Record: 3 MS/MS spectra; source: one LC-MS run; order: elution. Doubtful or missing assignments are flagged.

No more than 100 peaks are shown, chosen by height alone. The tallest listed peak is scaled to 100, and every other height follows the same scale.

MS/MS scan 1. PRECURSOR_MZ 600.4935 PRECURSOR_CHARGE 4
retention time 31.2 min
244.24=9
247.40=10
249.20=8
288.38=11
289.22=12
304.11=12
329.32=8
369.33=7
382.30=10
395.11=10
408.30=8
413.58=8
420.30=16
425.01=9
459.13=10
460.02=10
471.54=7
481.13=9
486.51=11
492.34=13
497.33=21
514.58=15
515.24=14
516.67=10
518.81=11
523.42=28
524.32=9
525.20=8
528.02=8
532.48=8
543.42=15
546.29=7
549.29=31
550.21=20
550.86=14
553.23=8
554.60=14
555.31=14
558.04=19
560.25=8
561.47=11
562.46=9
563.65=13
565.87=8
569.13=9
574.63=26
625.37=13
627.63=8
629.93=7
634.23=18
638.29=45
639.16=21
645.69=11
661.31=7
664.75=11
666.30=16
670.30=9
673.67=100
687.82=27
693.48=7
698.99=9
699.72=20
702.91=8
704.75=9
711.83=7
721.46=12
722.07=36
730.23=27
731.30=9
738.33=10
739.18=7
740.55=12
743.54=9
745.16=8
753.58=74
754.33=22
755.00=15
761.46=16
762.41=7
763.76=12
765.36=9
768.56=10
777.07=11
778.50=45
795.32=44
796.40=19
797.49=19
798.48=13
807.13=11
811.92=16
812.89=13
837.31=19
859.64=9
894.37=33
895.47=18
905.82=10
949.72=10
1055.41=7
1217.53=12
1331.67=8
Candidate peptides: {"C(pyrocam)C(cam)YRDGVC(cam)YHQRPDENMR": "very likely, 85%"}
Assigned peaks: 289.22 -> y2-NH3, 304.11 -> b2, 420.30 -> y3, 528.02 -> b8 2+, 549.29 -> y4, 673.67 -> y10 2+, 738.33 -> b5, 753.58 -> y11 2+, 761.46 -> y6, 762.41 -> y6 iso1, 795.32 -> b6, 796.40 -> b6 iso1, 894.37 -> b7, 895.47 -> b7 iso1, 1217.53 -> b9

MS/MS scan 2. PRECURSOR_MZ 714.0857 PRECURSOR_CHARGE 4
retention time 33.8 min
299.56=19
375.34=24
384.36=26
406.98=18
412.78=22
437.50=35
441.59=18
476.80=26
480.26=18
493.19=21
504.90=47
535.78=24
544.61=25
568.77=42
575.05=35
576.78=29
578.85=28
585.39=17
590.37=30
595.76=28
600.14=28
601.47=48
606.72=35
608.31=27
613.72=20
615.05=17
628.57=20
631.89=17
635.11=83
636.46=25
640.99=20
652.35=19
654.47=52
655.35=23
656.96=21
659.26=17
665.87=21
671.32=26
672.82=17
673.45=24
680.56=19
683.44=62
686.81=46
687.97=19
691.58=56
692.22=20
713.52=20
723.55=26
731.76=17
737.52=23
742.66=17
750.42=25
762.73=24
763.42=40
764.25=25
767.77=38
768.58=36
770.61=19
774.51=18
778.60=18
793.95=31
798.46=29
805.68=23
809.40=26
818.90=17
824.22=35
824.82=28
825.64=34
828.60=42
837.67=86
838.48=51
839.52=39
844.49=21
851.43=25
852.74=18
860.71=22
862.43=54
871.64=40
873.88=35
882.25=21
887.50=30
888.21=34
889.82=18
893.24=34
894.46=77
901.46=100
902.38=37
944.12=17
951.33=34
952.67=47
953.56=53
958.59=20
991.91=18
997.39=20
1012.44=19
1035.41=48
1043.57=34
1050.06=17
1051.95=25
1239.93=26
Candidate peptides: {"IRPISSIGQVQSYM(ox)EHHC(cam)HN(deam)ATDR": "likely, 65%", "IRPISSIGQVQSYM(ox)EHHC(cam)HNATDR picked at isotope +1": "long shot, 15%"}
A deamidated peptide is hard to tell from a heavier isotope of the unmodified one.
Assigned peaks (first sequence): 384.36 -> b7 2+, 412.78 -> b8 2+, 480.26 -> b4, 575.05 -> y9 2+, 590.37 -> b11 2+, 636.46 -> b6-H2O, 654.47 -> b6, 655.35 -> b6 iso1, 763.42 -> y19 3+, 862.43 -> y22 3+, 951.33 -> y15 2+, 952.67 -> b9

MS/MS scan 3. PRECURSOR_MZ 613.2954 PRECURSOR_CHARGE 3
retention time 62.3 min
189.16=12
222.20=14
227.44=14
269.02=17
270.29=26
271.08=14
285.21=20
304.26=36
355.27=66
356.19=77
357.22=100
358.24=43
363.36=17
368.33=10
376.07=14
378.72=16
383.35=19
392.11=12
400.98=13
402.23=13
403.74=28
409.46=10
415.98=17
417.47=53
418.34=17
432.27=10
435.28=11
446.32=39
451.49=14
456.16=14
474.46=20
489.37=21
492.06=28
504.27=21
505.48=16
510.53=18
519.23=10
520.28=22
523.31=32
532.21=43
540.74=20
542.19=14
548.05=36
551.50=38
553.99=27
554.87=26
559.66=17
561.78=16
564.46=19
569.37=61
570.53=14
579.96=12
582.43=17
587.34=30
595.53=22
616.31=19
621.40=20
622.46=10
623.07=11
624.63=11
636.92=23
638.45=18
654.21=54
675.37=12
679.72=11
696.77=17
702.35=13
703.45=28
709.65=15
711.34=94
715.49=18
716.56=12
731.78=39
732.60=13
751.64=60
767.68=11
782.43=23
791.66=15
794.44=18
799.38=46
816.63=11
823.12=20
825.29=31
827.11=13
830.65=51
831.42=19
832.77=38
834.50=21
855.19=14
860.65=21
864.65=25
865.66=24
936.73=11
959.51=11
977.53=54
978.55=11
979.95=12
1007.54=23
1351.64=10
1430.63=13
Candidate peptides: {"STSKDPVDFEQWIER picked at isotope +1": "near certain, 99%"}
Assigned peaks: 189.16 -> b2, 304.26 -> y2, 415.98 -> b8 2+, 417.47 -> y3, 418.34 -> y3 iso1, 489.37 -> b9 2+, 504.27 -> y7 2+, 519.23 -> b5, 553.99 -> b10 2+, 561.78 -> y8 2+, 616.31 -> b6, 715.49 -> b7, 731.78 -> y5, 732.60 -> y5 iso1, 767.68 -> b13 2+, 825.29 -> y13 2+, 830.65 -> b8, 860.65 -> y6, 977.53 -> b9, 978.55 -> b9 iso1, 1007.54 -> y7

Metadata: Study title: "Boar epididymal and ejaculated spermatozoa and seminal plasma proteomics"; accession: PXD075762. The material is from Sus scrofa domesticus. Recorded for this sample: strain: Pietrain; material: epididymal spermatozoa; health: mature fertile; fraction: gel band 16; extract: SDS extraction, SDS-PAGE in-gel tryptic digest. Digestion enzyme: trypsin. MS instrument: LTQ Orbitrap Velos | fragmentation: CID. Low-resolution MS/MS; allow 0.5 m/z on fragment masses.